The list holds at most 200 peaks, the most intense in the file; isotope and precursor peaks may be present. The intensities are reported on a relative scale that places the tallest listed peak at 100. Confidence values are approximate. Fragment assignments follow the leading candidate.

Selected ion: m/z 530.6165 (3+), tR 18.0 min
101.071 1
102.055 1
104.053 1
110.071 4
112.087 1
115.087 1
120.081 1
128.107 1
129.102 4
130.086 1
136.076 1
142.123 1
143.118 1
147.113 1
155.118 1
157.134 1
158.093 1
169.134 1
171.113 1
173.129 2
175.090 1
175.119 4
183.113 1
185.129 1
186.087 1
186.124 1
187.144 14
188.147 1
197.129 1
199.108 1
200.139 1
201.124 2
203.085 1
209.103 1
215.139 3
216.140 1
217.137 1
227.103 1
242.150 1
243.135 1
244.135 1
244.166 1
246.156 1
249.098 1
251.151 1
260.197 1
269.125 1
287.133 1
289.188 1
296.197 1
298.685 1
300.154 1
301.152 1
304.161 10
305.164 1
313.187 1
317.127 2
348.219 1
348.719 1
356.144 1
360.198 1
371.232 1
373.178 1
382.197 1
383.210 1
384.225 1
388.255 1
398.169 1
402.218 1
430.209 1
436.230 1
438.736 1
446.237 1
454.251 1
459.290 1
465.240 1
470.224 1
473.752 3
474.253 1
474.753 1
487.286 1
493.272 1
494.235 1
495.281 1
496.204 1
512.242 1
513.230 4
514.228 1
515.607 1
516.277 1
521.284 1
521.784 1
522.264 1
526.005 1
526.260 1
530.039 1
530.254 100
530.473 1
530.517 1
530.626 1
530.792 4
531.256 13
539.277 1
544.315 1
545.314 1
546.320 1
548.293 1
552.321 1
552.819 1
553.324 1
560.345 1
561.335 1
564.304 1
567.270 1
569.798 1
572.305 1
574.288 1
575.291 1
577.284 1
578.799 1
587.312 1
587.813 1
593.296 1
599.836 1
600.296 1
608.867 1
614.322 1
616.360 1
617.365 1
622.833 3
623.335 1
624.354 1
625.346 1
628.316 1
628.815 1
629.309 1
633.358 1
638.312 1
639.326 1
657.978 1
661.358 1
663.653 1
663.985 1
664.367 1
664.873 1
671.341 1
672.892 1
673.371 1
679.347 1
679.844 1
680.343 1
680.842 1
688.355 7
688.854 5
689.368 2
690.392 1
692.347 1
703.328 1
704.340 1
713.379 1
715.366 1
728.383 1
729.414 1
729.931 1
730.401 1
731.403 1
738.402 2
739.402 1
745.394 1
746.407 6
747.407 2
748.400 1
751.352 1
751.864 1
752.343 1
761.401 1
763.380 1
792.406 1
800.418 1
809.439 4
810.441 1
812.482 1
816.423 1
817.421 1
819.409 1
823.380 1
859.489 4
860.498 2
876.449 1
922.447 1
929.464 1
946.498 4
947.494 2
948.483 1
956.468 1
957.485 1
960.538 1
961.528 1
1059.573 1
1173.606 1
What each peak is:
104.053	immonium M
110.071	immonium H
112.087	immonium R-NH3
143.118	internal AV-CO
158.093	y(1)-NH3+
171.113	internal AV
175.090	internal MA-CO
175.119	y(1)+
186.087	internal AN
187.144	a(2)+
188.147	a(2)+ 13C
197.129	b(2)-H2O+
203.085	internal MA
209.103	internal HA
215.139	b(2)+
216.140	b(2)+ 13C
242.150	internal AVA
246.156	y(2)+
251.151	internal IH
317.127	internal MAN
382.197	b(7)-H2O++
436.230	internal ANIH
454.251	y(4)+
465.240	y(9)-NH3++
473.752	y(9)++
474.253	y(9)++ 13C
474.753	y(9)++ 13C2
521.784	y(10)-NH3++
553.324	y(5)+
578.799	y(11)-NH3++
587.312	y(11)++
587.813	y(11)++ 13C
614.322	y(12)-NH3++
622.833	y(12)++
623.335	y(12)++ 13C
624.354	y(6)+
679.844	y(13)-NH3++
680.343	y(13)-NH3++ 13C
680.842	y(13)-NH3++ 13C2
688.355	y(13)++
688.854	y(13)++ 13C
738.402	y(7)+
739.402	y(7)+ 13C
792.406	y(8)-NH3+
809.439	y(8)+
810.441	y(8)+ 13C
929.464	y(9)-NH3+
946.498	y(9)+
947.494	y(9)+ 13C
1059.573	y(10)+
Interpretation: TIMANIHANAVAHAR (0.99)
PTMs: none
Molecular formula: C67H112N24O19S
Calculated mass: 1588.8256 Da
Mass error: +1.3 ppm
Matched intensity: 27%
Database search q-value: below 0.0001
Protein match: Glutamate dehydrogenase (Amuc_2051, B2UP90)
Protein positions: 404-418
Precursor neutral mass: 1588.828 Da

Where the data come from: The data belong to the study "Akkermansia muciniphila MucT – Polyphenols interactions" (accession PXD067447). Species of origin: Akkermansia muciniphila ATCC BAA-835. Sample details: strain: MucT (ATCC BAA-835); material: cells; medium: basal medium; treatment: vehicle control; time: 21 h. Digestion: trypsin. Instrument: Orbitrap Exploris 480; fragmentation: HCD.